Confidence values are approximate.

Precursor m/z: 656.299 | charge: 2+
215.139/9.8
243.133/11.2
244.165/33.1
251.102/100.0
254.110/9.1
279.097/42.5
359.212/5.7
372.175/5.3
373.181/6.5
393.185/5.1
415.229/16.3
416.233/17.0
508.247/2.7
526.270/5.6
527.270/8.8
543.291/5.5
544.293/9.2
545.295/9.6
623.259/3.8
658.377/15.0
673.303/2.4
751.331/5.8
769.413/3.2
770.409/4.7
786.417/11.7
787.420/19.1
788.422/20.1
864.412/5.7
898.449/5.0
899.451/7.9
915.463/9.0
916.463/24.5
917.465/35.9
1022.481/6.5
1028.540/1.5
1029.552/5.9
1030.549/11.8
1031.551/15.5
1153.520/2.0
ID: SAMSAIQDEMTK, high, 90%
Modified residues: none | Formula: C52H90N14O21S2 | Monoisotopic mass: 1310.5846 Da | From protein: Apolipoprotein B-100 (apoba, A0A1S3SQ44) | Location: 4211-4222
Fragment assignments: 1022.481 = y_9, 751.331 = y_6, 864.412 = y_7, 508.247 = y_4, 1153.520 = y_10

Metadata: Sample organism: Salmo salar. Sample conditions: material: blood plasma. Digested with trypsin. The peptides were measured on Q Exactive.